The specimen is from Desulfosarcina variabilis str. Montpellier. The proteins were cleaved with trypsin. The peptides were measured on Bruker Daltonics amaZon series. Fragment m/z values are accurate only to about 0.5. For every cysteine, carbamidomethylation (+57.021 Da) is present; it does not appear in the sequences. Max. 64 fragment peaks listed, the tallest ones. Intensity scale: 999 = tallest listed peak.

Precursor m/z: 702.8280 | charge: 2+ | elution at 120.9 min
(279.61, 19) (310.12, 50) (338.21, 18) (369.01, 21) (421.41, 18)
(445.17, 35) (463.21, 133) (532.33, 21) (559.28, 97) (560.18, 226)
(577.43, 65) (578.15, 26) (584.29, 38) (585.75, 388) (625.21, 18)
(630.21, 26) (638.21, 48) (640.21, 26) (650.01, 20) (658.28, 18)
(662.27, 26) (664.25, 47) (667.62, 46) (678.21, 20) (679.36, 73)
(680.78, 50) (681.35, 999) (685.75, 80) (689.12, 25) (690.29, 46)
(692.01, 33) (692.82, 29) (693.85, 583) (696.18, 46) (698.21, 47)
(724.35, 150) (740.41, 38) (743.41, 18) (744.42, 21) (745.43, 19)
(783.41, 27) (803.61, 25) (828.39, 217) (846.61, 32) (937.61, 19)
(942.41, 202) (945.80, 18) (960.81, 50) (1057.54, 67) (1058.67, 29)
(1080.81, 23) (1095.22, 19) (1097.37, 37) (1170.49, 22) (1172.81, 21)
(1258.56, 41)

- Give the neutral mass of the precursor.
  Take the m/z, subtract 1.00728, multiply what remains by 2, and you get 1403.641 Da.

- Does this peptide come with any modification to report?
  Negative.

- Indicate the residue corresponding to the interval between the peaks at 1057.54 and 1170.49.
  The two peaks differ by 112.95; this matches leucine or isoleucine (L/I), residue mass 113.08.

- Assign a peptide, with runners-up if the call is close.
  FSLDNFPNCYK
Reliability: very high

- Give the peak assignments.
  y2 310.12, b4-H2O 445.17, b4 463.21, b5-H2O 559.28, b5-NH3 560.18, y4 584.29, y9^2 585.75, y5-NH3 664.25, y5 681.35, precursor-H2O^2 693.85, b6 724.35, y6 828.39, y7 942.41, y8 1057.54, y8 M+1 1058.67, y9 1170.49, b10 1258.56